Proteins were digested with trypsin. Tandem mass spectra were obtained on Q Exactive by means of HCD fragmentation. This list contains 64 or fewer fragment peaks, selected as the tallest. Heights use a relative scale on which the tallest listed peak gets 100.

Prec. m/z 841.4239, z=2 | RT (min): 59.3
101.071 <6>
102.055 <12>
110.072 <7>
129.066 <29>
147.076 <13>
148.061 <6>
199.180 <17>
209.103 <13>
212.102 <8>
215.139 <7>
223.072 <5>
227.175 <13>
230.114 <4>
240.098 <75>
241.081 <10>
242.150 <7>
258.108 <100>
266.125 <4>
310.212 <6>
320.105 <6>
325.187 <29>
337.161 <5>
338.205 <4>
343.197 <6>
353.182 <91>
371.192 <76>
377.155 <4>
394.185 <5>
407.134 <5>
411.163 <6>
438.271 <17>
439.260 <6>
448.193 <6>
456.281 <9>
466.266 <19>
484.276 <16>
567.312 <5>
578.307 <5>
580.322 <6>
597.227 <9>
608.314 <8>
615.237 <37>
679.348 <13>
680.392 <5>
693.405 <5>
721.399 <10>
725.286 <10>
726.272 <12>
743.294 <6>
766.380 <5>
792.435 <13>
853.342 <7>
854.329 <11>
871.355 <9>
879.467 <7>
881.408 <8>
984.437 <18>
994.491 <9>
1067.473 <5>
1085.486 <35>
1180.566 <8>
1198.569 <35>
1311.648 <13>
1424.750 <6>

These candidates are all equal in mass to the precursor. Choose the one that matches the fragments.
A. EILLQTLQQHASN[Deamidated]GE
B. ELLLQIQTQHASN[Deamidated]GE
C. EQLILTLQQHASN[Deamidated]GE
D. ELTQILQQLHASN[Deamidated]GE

C
Looking at matched b and y ions, we get 8 for A, 6 for B, 13 for C and 5 for D.

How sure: probable, 95%
Peak labels: 101.071 (imm Q), 102.055 (a1), 110.072 (imm H), 148.061 (y1), 199.180 (internal-LI-CO), 209.103 (internal-HA), 215.139 (internal-LT), 227.175 (internal-LI), 230.114 (a2), 240.098 (b2-H2O), 241.081 (b2-NH3), 242.150 (internal-QL), 258.108 (b2), 266.125 (internal-QH), 320.105 (y3), 337.161 (internal-QHA), 343.197 (a3), 353.182 (b3-H2O), 371.192 (b3), 394.185 (internal-QQH), 411.163 (internal-HASN[Deamidated]), 456.281 (a4), 466.266 (b4-H2O), 484.276 (b4), 597.227 (y6-H2O), 615.237 (y6), 680.392 (b6-H2O), 725.286 (y7-H2O), 726.272 (y7-NH3), 743.294 (y7), 853.342 (y8-H2O), 854.329 (y8-NH3), 871.355 (y8), 984.437 (y9), 1067.473 (y10-H2O), 1085.486 (y10), 1180.566 (y11-H2O), 1198.569 (y11), 1311.648 (y12), 1424.750 (y13)